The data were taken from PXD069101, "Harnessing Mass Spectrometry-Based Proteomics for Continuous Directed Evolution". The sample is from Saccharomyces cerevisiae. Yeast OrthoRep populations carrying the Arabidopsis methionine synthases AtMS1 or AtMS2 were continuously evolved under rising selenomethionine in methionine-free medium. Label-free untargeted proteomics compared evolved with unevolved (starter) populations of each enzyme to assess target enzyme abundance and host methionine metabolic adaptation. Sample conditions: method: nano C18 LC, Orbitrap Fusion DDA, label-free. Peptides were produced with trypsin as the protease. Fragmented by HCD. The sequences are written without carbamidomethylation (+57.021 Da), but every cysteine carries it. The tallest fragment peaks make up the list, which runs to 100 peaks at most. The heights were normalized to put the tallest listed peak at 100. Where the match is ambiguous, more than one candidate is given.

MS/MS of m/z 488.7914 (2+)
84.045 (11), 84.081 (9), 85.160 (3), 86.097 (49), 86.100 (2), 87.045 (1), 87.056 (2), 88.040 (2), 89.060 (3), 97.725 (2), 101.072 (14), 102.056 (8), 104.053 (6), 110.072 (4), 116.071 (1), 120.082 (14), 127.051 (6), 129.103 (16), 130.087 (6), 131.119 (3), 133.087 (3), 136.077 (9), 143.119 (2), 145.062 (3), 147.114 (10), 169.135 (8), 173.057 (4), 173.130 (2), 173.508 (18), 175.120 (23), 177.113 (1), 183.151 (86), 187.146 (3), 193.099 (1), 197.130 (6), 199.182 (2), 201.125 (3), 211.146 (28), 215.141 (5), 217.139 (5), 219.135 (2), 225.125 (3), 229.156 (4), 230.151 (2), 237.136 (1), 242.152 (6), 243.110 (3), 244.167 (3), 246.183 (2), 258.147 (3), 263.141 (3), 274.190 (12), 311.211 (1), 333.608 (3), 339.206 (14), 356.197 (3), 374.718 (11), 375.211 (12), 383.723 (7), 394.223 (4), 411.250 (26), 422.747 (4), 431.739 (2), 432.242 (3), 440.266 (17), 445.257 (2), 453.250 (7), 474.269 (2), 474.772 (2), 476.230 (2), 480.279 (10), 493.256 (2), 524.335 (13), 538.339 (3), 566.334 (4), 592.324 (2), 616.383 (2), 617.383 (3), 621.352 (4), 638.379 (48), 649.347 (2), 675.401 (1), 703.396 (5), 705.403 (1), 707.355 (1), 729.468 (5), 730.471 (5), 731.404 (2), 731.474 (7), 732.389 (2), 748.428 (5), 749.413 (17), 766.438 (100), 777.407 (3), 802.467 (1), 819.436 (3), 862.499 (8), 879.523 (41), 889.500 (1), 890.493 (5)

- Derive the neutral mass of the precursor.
  The neutral mass is 975.568 Da, from (m/z − 1.00728) × 2.

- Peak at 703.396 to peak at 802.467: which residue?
  Gap of 99.071 observed, consistent with residue mass 99.068 for valine (V).

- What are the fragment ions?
  175.120 y1, 274.190 y2, 411.250 y3, 524.335 y4, 638.379 y5, 766.438 y6, 383.723 y6++, 879.523 y7, 440.266 y7++, 211.146 b2, 339.206 b3, 453.250 b4, 566.334 b5, 703.396 b6, 802.467 b7, 394.223 y3-NH3, 621.352 y5-NH3, 749.413 y6-NH3, 375.211 y6-NH3++, 862.499 y7-NH3, 183.151 a2, 311.211 a3, 538.339 a5, 675.401 a6, 480.279 prec-NH3++, 237.136 int HV, 242.152 int LQ, 243.110 int QN, 356.197 int LQN, 493.256 int QNIH, 84.045 imm. Q-NH3, 86.097 imm. L/I, 87.056 imm. N, 101.072 imm. Q, 110.072 imm. H

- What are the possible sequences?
  PLQNIHVR [confident, 99%]

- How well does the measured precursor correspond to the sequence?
  The calculated value is m/z 488.7880, and the resulting error is +7.0 ppm.